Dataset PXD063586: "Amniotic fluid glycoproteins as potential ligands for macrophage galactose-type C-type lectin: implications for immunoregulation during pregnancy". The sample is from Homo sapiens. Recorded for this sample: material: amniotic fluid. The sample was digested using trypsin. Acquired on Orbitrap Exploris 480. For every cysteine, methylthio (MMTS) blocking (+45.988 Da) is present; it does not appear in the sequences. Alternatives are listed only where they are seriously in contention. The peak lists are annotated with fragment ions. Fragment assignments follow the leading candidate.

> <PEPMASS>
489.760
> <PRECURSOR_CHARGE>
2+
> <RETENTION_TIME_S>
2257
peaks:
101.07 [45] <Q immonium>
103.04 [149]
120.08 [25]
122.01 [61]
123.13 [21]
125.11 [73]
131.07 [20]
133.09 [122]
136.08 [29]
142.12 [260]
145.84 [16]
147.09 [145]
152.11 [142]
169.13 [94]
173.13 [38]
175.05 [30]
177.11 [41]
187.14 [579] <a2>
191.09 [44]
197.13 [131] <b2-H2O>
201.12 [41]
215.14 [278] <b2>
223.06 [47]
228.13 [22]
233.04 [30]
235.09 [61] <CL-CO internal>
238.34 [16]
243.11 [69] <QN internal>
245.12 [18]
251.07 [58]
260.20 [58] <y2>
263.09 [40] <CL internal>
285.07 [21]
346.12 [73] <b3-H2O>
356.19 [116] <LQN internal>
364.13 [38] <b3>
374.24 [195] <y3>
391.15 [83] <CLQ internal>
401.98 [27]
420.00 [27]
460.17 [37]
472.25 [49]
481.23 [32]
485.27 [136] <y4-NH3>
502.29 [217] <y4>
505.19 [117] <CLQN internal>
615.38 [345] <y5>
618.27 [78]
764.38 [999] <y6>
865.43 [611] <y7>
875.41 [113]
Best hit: LTCLQNLK
Estimated confidence: very strong
Other contenders: none
Calculated monoisotopic mass: 977.5038 Da; Share of listed intensity explained: 68%; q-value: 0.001; From protein: Complement decay-accelerating factor (CD55, P08174); Residues: 143-150; Taxon: Homo sapiens; Measured neutral mass: 977.505 Da